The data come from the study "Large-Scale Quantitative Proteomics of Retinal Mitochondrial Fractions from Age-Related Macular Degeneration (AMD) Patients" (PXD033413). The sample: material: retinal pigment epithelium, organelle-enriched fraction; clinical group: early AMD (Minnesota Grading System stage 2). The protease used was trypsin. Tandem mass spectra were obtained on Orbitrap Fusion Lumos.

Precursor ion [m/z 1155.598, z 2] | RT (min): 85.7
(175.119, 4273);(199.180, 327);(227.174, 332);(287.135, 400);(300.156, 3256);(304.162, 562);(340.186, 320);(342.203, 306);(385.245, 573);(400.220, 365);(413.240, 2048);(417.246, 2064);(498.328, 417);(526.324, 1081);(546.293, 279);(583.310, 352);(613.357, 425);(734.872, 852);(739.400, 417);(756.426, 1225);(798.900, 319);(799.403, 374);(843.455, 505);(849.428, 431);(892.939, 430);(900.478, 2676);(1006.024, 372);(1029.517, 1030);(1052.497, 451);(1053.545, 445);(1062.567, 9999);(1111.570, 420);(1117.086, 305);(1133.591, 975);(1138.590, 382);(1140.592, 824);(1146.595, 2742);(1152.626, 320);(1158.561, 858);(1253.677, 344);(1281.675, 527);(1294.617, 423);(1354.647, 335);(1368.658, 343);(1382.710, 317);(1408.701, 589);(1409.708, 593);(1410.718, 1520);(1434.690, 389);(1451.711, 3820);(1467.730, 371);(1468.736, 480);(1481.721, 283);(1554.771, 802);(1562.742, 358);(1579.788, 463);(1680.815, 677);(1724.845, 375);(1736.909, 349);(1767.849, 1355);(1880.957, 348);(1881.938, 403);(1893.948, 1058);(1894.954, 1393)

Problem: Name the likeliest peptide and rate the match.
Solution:
1. ADLLLSTQPGREEGSPLELER: confident, 99%

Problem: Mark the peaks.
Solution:
175.119	y1
199.180	internal LL-CO
227.174	internal LL
287.135	y2-NH3
300.156	b3
304.162	y2
340.186	internal PLE
342.203	internal DLL
385.245	a4
400.220	y3-NH3
413.240	b4
417.246	y3
498.328	a5
526.324	b5
546.293	y4
613.357	b6
734.872	y13++
739.400	y6-NH3
756.426	y6
798.900	y14++
799.403	y14++ isotope
843.455	y7
849.428	y15++
892.939	y16++
900.478	y8
1006.024	y18++
1029.517	y9
1062.567	y19++
1111.570	y20-NH3++
1146.595	p-H2O++
1152.626	b11
1158.561	y10
1253.677	a12
1281.675	b12
1354.647	y12-NH3
1410.718	b13
1451.711	y13-NH3
1467.730	b14
1468.736	y13
1554.771	b15
1579.788	y14-NH3
1680.815	y15-NH3
1767.849	y16-NH3
1893.948	b18
1894.954	b18 isotope

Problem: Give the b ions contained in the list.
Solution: b3, b4, b5, b6, b11, b12, b13, b14, b15 and b18.

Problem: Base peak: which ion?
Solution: You are looking at y19++ at m/z 1062.567, which corresponds to the last 19 residues (LLLSTQPGREEGSPLELER), charge 2+.

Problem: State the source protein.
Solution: Amino acid transporter heavy chain SLC3A2 (SLC3A2, P08195), residues 593 to 613.

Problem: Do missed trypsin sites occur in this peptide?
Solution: Missed sites: 1, after R11.